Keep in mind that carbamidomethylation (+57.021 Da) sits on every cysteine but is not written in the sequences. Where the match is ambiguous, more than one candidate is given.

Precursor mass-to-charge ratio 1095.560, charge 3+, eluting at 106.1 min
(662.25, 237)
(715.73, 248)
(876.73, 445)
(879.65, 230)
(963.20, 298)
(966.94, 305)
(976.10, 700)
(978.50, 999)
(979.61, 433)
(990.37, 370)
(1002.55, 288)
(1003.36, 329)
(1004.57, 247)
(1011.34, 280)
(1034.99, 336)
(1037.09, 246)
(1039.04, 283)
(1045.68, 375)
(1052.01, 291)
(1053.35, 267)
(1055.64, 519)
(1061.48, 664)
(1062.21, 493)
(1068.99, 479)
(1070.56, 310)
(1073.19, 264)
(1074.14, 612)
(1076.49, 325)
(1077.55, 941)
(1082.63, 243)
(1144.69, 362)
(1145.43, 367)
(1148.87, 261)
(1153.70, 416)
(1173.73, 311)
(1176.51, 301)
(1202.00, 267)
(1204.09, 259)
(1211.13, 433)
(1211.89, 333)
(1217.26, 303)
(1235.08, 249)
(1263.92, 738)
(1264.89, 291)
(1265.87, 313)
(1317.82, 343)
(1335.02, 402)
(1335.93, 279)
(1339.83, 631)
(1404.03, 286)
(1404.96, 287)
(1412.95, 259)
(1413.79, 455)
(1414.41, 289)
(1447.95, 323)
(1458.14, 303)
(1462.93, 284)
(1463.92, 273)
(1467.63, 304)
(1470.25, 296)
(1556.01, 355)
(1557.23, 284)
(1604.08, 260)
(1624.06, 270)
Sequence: LGTTRAPSYGAGELLDFSLADAVNQEFLATR via the M+1 peak (very low)
Assigned peaks: y8 (978.50), y8 M+1 (979.61), b20^2+ (1011.34), b21^2+ (1068.99), y19^2+ (1076.49), y9 (1077.55), y10 (1148.87), b23^2+ (1153.70), b24-H2O^2+ (1202.00), y11 (1263.92), y11 M+1 (1264.89), y12 (1335.02), y12 M+1 (1335.93), b27-H2O^2+ (1404.03), b27^2+ (1412.95), y13 (1447.95)

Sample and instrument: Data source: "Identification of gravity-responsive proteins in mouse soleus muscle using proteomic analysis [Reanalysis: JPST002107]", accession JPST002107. The sample material stems from Mus musculus. Digestion enzyme: trypsin. Fragmentation was carried out by CID, with LTQ Orbitrap Elite as the instrument. Fragments were measured at unit resolution, so match them within 0.5 m/z.